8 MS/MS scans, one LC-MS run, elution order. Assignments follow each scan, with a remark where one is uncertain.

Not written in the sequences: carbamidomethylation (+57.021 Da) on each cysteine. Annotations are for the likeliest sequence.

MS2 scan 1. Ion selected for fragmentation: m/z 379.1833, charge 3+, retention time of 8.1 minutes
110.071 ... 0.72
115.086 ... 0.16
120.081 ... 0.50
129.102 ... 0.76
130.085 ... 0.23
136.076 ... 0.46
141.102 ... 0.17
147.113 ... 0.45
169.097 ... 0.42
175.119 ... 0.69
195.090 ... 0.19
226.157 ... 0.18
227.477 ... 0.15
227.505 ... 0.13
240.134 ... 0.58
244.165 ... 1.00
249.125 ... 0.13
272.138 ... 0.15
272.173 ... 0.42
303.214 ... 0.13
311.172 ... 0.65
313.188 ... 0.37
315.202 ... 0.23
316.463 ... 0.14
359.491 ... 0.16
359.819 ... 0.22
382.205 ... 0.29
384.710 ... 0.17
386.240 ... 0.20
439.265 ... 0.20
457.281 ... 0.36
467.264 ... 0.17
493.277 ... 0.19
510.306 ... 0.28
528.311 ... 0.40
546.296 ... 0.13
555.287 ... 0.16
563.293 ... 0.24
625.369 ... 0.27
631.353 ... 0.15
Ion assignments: no ion series assigned
Proposed peptide: no peptide assigned

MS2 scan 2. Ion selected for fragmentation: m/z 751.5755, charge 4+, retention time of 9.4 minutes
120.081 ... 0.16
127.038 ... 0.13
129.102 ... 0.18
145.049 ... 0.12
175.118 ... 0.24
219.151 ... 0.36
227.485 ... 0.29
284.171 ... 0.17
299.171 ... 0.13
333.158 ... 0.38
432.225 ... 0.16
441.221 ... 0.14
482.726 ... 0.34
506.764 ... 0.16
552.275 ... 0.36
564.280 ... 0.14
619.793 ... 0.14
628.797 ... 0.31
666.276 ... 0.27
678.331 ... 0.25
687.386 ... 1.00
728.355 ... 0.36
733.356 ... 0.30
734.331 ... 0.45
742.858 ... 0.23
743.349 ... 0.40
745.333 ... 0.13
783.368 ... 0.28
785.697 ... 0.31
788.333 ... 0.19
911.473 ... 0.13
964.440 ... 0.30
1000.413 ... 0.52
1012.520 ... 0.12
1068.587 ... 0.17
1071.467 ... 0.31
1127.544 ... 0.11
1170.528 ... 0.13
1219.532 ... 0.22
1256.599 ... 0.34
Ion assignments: no ion series assigned
Proposed peptide: no confident match

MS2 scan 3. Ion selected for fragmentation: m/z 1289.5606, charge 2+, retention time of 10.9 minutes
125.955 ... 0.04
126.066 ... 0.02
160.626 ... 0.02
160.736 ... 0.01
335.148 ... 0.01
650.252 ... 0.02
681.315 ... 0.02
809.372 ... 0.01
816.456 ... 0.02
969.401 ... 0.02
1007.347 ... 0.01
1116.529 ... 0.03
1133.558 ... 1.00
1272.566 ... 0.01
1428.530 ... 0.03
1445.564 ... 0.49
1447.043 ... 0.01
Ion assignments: no ion series assigned
Proposed peptide: unknown

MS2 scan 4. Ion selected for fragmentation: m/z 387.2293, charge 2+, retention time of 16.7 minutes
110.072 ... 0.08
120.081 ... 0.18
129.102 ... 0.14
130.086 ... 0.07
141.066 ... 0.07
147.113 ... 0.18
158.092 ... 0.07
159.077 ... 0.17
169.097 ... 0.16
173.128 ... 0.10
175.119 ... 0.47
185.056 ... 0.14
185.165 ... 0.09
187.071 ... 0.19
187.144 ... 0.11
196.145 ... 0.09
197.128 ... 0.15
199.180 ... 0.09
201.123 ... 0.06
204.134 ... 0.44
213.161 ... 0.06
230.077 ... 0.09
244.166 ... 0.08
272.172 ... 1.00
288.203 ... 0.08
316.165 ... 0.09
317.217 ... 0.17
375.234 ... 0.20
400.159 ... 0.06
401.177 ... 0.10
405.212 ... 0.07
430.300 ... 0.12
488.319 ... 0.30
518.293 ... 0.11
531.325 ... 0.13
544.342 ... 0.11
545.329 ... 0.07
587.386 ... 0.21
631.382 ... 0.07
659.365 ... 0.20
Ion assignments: 158.092 -> y1-NH3; 159.077 -> a2; 175.119 -> y1; 187.071 -> b2; 375.234 -> y3; 488.319 -> y4; 587.386 -> y5
Proposed peptide: GEVLISR - possible

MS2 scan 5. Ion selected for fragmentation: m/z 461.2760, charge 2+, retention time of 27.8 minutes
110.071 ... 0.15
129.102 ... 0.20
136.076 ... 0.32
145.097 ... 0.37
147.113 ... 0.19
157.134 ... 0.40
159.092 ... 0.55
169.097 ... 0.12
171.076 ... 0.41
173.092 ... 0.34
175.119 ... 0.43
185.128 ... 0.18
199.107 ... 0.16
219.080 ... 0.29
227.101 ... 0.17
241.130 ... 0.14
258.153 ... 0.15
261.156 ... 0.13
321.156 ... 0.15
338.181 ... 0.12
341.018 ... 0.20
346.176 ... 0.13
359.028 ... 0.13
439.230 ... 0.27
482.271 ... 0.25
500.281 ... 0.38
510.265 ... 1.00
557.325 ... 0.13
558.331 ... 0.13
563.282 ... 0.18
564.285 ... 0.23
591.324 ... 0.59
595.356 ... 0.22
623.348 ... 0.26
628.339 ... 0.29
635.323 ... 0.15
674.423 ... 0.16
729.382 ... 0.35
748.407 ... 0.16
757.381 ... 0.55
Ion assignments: 129.102 -> y1-H2O; 136.076 -> Imm-Y; 147.113 -> y1; 157.134 -> a2; 185.128 -> b2; 261.156 -> y2; 557.325 -> y5-NH3
Proposed peptide: ALYTLVNK - unlikely

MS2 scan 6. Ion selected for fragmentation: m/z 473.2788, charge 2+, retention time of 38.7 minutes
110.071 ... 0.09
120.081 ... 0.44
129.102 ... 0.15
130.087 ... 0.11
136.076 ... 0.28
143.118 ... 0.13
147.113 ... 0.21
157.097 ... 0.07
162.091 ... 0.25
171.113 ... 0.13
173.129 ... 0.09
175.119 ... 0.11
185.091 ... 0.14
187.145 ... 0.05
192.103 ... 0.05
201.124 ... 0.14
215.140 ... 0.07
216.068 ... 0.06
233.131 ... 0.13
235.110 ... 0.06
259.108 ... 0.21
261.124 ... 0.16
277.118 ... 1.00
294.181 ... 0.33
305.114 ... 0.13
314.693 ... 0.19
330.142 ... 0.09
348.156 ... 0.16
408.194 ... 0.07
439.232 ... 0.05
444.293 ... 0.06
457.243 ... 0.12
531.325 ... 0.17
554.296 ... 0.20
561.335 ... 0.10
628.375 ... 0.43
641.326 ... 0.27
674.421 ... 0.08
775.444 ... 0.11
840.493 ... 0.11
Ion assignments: no ion series assigned
Proposed peptide: not identified

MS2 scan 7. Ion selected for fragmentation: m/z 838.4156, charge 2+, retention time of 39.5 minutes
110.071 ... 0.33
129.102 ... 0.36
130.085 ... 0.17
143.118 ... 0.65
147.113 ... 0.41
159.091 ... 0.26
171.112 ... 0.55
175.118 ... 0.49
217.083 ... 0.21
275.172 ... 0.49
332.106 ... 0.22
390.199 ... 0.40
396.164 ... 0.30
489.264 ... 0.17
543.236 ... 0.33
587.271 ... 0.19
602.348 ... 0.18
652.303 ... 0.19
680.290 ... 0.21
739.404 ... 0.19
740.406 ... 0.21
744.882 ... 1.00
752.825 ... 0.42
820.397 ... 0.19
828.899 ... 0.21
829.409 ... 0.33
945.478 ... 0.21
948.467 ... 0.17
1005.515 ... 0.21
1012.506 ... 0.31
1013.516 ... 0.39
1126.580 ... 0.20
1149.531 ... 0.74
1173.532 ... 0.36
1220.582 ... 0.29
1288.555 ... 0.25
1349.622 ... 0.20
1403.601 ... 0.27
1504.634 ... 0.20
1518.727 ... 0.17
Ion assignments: no ion series assigned
Proposed peptide: no confident match

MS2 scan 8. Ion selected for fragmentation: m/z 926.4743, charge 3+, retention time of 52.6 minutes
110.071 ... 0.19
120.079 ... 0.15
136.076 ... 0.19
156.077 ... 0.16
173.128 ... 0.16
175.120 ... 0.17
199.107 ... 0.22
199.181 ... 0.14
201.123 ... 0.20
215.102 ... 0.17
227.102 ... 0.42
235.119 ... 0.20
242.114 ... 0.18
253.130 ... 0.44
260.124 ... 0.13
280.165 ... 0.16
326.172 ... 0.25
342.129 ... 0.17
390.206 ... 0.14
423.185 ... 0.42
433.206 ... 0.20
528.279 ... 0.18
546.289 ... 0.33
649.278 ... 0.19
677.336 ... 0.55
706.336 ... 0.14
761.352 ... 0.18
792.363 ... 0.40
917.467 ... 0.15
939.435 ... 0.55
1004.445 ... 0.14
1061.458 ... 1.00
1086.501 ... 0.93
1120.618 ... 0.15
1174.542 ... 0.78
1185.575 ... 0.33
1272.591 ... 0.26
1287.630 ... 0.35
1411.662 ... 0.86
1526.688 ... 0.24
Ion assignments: no ion series assigned
Proposed peptide: no peptide assigned

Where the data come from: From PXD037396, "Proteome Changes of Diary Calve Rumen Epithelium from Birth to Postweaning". Source species: Bos taurus. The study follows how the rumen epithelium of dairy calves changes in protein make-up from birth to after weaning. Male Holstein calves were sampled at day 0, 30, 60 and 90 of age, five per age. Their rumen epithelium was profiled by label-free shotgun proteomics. Sample details: strain: Holstein; material: rumen epithelium. Protease used: trypsin. The peptide ions were fragmented by HCD; the mass spectrometer was Q Exactive HF.